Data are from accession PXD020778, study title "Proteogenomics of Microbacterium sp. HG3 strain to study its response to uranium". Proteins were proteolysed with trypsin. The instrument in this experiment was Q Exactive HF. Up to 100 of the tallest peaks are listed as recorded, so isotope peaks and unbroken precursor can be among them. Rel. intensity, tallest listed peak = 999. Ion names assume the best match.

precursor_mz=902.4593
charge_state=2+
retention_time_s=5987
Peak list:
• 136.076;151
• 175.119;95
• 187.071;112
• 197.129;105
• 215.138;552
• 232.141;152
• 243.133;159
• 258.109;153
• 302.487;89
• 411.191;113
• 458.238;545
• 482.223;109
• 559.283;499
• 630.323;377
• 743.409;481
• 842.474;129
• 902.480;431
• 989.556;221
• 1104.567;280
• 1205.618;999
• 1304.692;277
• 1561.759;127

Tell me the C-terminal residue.
R, that is, arginine.

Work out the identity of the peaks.
y1 +R (175.119); y2 +G (232.141); y4 +PE (458.238); y5 +T (559.283); y6 +A (630.323); y7 +L (743.409); y8 +V (842.474); y9 +F (989.556); y10 +D (1104.567); y11 +T (1205.618); y12 +V (1304.692); b2 +EI (243.133); b4-H2O (411.191); b5-H2O (482.223); a2 (215.138); internal AD (187.071); internal ADA (258.109)

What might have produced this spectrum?
EIADAVTDFVLATPEGR [confident, 99%]